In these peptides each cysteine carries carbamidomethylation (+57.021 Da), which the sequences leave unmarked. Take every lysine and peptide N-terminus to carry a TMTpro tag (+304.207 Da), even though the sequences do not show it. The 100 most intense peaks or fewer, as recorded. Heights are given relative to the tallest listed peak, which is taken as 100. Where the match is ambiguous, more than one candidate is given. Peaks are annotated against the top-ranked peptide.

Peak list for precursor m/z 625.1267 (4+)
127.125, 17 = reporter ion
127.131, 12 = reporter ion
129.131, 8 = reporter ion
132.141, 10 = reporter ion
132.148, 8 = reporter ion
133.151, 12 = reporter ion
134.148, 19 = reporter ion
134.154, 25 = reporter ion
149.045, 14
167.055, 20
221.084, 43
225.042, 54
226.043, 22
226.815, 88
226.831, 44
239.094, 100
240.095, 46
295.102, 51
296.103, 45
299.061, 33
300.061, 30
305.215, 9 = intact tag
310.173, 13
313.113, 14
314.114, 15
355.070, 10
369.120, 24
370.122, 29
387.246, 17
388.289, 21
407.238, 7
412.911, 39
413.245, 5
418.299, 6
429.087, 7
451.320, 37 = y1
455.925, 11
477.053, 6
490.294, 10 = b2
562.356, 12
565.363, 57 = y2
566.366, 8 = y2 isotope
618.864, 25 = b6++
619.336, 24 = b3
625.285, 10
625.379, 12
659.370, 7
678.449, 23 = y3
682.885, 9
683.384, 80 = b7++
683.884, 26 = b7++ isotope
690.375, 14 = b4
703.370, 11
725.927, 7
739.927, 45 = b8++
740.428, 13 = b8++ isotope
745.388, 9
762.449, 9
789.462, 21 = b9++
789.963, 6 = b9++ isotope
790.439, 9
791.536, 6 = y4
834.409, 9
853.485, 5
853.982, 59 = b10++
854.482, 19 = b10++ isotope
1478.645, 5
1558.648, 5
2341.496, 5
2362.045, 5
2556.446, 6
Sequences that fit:
* ANEANKELVELLNK | moderate, 70%
* ANEANKELVEILNK | very weak, 25%
The sequence fits with Ile and with Leu.
Precursor neutral mass: 2496.478 Da

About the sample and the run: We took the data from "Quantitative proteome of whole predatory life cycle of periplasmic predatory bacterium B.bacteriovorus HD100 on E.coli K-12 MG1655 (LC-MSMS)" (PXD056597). The sample analysed here came from Bdellovibrio bacteriovorus HD100. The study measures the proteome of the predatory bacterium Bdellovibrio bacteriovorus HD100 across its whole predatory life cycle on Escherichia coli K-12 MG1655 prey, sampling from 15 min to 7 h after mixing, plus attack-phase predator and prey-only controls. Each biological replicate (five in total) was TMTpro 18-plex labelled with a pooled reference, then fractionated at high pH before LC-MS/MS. Recorded for this sample: strain: HD100 and K-12 MG1655; material: cell pellet; genotype: wild type; medium: Ca/HEPES buffer. Proteins were digested with trypsin. Spectrometer: Orbitrap Fusion Lumos.